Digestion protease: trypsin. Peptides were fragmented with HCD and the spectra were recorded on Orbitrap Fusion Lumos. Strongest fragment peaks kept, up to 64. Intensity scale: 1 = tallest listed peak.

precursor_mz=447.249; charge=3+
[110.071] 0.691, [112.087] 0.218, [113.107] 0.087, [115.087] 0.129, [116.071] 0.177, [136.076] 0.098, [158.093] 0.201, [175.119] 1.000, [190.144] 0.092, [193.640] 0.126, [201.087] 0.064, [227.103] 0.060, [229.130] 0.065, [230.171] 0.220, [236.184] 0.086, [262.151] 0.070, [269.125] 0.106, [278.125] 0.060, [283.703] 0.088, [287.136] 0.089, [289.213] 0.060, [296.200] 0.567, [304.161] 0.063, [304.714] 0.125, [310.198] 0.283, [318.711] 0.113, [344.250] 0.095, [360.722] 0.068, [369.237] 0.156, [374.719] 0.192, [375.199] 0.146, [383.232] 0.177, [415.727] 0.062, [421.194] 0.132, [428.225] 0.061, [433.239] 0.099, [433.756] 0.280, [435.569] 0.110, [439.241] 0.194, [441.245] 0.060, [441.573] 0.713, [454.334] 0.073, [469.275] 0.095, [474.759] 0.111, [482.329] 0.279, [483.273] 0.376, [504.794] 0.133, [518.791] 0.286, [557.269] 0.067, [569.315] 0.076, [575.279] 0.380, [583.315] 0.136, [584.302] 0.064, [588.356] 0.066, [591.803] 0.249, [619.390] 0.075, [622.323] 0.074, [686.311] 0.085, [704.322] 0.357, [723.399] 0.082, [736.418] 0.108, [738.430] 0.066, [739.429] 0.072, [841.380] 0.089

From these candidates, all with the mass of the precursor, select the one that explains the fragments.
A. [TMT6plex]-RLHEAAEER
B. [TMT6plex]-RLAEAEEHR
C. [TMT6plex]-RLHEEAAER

The answer is [TMT6plex]-RLHEEAAER, option C.

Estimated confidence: 99%
Ions assigned: 175.119 is y1 | 304.161 is y2 | 375.199 is y3 | 575.279 is y5 | 704.322 is y6 | 841.380 is y7 | 421.194 is y7++ | 193.640 is b1++ | 318.711 is b3++ | 383.232 is b4++ | 483.273 is b6++ | 518.791 is b7++ | 583.315 is b8++ | 158.093 is y1-NH3 | 287.136 is y2-NH3 | 428.225 is y4-H2O | 557.269 is y5-H2O | 686.311 is y6-H2O | 482.329 is b2-NH3 | 619.390 is b3-NH3 | 310.198 is b3-NH3++ | 374.719 is b4-NH3++ | 439.241 is b5-NH3++ | 474.759 is b6-NH3++ | 441.245 is prec-H2O+++ | 441.573 is prec-NH3+++ | 201.087 is int. EA | 110.071 is immonium H | 112.087 is immonium R-NH3 | 230.171 is intact tag